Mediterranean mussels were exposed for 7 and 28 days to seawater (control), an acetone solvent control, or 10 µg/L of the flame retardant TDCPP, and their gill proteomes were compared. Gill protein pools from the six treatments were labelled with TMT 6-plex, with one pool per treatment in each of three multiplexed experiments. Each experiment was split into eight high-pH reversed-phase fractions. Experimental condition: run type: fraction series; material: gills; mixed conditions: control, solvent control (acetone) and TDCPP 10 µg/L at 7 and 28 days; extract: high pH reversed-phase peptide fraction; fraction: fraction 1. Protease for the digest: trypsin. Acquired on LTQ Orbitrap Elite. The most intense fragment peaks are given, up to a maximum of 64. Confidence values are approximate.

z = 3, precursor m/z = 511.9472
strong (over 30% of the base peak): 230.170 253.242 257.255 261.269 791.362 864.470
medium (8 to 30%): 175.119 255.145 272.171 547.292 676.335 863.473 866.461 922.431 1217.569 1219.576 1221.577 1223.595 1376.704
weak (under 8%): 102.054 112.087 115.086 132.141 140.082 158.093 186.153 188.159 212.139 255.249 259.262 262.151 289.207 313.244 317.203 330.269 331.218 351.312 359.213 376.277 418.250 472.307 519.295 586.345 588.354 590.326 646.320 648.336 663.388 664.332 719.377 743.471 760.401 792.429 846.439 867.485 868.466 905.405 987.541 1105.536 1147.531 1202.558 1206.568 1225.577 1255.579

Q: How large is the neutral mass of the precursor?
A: By the relation M = (m/z − 1.00728) × 3, M is 1532.820 Da.

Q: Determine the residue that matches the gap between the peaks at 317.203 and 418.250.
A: Spacing 101.047 -> threonine (T), residue mass 101.048.

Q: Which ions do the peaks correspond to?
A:
m/z 175.119: y1 +R
m/z 272.171: y2 +P
m/z 743.471: y4 +NK(+229.16)
m/z 987.541: y6 +ED
m/z 317.203: b1 +(+229.16)-S
m/z 418.250: b2 +T
m/z 547.292: b3 +E
m/z 676.335: b4 +E
m/z 791.362: b5 +D
m/z 905.405: b6 +N
m/z 158.093: y1-NH3
m/z 255.145: y2-NH3
m/z 289.207: a1
m/z 519.295: a3
m/z 648.336: a4
m/z 102.054: imm E
m/z 112.087: imm R-NH3
m/z 230.170: intact tag

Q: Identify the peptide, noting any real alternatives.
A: (+229.16)-STEEDNK(+229.16)PR (99%)

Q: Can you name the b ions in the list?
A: b1, b2, b3, b4, b5 and b6.

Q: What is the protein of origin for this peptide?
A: Chromobox protein 1 (MGAL_10B053858, A0A8B6FQN7), residues 48 to 56.

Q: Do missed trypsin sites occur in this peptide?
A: Count: 0.

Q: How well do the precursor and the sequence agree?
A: Theory gives m/z 511.9473; the error is then -0.2 ppm.